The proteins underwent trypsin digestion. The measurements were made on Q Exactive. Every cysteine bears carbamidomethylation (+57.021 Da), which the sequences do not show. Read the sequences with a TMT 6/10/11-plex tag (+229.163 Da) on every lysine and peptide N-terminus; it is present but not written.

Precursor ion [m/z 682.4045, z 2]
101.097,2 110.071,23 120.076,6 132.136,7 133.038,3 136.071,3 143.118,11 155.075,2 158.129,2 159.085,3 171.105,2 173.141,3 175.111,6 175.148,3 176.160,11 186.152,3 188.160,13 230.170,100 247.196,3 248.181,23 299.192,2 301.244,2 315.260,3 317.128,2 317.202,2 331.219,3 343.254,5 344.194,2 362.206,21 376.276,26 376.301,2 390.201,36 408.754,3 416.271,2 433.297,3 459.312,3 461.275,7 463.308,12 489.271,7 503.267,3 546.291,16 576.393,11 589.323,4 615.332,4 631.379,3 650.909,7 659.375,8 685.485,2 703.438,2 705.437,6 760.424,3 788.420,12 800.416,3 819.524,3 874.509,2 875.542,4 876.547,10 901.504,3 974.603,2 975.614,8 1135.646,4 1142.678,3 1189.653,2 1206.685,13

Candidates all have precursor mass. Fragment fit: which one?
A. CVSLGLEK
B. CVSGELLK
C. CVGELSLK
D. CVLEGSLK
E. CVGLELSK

E; CVGLELSK.

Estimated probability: 0.99
Peak labels: {"376.276": "y1", "463.308": "y2", "576.393": "y3", "705.437": "y4", "875.542": "y6", "974.603": "y7", "390.201": "b1", "489.271": "b2", "546.291": "b3", "659.375": "b4", "788.420": "b5", "901.504": "b6", "362.206": "a1", "461.275": "a2", "631.379": "a4", "760.424": "a5", "230.170": "whole tag"}